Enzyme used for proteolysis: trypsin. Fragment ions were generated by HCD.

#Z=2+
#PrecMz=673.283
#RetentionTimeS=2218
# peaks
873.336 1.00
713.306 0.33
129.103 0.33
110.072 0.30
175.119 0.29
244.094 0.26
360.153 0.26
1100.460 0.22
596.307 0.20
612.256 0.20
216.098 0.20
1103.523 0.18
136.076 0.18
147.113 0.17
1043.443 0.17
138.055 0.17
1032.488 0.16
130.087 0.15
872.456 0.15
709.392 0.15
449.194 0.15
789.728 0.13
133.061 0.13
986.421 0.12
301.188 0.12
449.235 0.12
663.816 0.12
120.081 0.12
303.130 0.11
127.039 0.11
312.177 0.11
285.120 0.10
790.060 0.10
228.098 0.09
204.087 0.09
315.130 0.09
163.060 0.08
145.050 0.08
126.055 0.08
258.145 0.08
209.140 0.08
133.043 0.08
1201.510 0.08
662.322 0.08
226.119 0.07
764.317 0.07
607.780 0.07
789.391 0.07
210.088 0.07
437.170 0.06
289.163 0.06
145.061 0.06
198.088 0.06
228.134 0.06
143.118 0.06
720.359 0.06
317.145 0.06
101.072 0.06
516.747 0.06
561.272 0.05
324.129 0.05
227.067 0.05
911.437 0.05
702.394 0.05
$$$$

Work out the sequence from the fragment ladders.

Precursor m/z 673.283 at 2+ works out to 1344.551 Da neutral mass.

The y ions, taken from the C-terminus, build up from water plus a proton (19.018):
y1 175.119: +156.101 = R
y2 289.163: +114.044 = N
y3 449.194: +160.031 = C(+57.02)
y4 612.256: +163.062 = Y
y5 713.306: +101.050 = T
y6 873.336: +160.030 = C(+57.02)
y7 986.421: +113.085 = L/I
y8 1043.443: +57.022 = G
y9 1100.460: +57.017 = G
y10 1201.510: +101.050 = T
The last y ion falls 144.05 short of MH+, which corresponds to possibly G + S

b ladder (N-terminus first), start = proton (1.007):
b? 145.061: +144.054 = possibly G + S
b? 303.130: +158.069 = possibly A + S, or G + T
b? 360.153: +57.023 = G

Together the steps give <144.054>TGGLC[Carbamidomethyl]TYC[Carbamidomethyl]NR, with each open stretch written as its mass. I and L are not distinguished.

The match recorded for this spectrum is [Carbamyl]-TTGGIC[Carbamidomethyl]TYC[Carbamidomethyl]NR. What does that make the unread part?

[Carbamyl]-T weighs 144.053, for the gap of 144.054.
The peptide's calculated mass is 1344.555 Da.

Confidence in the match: secure, 99%
Annotation: immonium C(cam) at 133.043; immonium Y at 136.076; b1 at 145.061; y1 at 175.119; internal-TGG-H2O at 198.088; internal-TGG at 216.098; b2-H2O at 228.098; internal-GGI at 228.134; b3-H2O at 285.120; y2 at 289.163; b3 at 303.130; b4 at 360.153; y6++ at 437.170; y3 at 449.194; y4 at 612.256; y5 at 713.306; y6 at 873.336; y7 at 986.421; y8 at 1043.443; y9 at 1100.460; y10 at 1201.510
Likely interfering peptide: DQAC[Carbamidomethyl]YIFHHR, charge 2, m/z 673.81; its peaks: b2 at 244.094; y2 at 312.177; b3 at 315.130; y3 at 449.235; y4 at 596.307; y5 at 709.392; y6 at 872.456; y7 at 1032.488; y8 at 1103.523